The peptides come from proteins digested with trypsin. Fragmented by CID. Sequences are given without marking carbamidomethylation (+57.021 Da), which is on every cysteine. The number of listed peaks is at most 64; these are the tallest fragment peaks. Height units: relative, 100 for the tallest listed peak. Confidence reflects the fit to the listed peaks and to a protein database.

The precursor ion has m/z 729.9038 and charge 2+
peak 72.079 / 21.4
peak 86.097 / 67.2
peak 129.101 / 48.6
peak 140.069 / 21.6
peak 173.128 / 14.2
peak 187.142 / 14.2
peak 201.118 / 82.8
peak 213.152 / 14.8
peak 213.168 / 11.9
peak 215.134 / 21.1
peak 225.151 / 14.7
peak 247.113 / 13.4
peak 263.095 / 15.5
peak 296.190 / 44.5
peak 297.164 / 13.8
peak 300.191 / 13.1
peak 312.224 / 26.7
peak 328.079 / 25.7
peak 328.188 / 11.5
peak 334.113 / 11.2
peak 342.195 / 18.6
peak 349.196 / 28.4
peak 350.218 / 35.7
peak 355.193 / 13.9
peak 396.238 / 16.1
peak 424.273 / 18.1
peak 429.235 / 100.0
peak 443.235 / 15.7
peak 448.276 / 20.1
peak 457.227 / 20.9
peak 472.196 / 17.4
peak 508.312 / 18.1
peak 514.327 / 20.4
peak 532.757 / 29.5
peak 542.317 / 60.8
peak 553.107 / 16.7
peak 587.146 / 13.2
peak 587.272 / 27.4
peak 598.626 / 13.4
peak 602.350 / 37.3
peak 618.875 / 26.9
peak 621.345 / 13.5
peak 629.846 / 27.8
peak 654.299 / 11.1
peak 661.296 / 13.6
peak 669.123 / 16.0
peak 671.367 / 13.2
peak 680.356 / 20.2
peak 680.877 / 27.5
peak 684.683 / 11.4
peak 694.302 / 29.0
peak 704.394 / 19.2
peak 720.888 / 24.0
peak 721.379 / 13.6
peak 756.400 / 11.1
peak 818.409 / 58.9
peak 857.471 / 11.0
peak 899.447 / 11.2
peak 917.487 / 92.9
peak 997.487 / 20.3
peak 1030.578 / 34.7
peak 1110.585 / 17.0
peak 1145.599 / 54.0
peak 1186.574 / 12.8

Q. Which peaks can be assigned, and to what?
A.
mz,ion
448.276,y(4)
602.350,y(6)
917.487,y(9)
1030.578,y(10)
1145.599,y(11)
629.846,y(12)^2+
429.235,b(4)
542.317,b(5)
756.400,b(7)
857.471,b(8)
1110.585,b(11)
129.101,y(1)-H2O
621.345,y(12)-NH3^2+
671.367,y(13)-H2O^2+
173.128,a(2)
720.888,prec-H2O^2+
721.379,prec-NH3^2+
328.188,DIV internal
72.079,immonium V
86.097,immonium L/I

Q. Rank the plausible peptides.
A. VTIDIVDTPGVTTK
How sure: confident, 99%

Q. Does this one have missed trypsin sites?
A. Zero missed sites.

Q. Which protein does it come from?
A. GTP-binding protein (gbp3, I3R8Y6), residues 81 to 94.

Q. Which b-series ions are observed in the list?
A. b4, b5, b7, b8 and b11.